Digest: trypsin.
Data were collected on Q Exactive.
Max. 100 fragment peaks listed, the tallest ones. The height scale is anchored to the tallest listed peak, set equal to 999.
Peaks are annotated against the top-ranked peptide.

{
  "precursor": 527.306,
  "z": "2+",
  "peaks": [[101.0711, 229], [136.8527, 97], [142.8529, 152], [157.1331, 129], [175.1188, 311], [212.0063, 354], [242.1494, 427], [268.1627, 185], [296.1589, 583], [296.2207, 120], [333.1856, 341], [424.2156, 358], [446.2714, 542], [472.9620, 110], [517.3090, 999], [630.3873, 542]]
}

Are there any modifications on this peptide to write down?
Yes (cyclisation to pyroglutamate on the N-terminus).

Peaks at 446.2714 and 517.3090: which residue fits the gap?
The gap equals 71.0376 and corresponds to alanine (A), which has a residue mass of 71.0371.

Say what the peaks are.
- 175.1188: y1
- 333.1856: y3
- 446.2714: y4
- 517.3090: y5
- 630.3873: y6
- 296.1589: b3
- 424.2156: b4
- 268.1627: a3
- 242.1494: int LQ
- 101.0711: imm(Q)

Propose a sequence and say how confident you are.
[Gln->pyro-Glu]-QALQLALSAR
Assignment confidence: very high

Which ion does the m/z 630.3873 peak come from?
Assignment for m/z 630.3873: y6, i.e. the last 6 residues (LALSAR), charge 1+.

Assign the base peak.
m/z 517.3090 is y5: the last 5 residues (ALSAR), charge 1+.

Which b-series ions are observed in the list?
b3 and b4.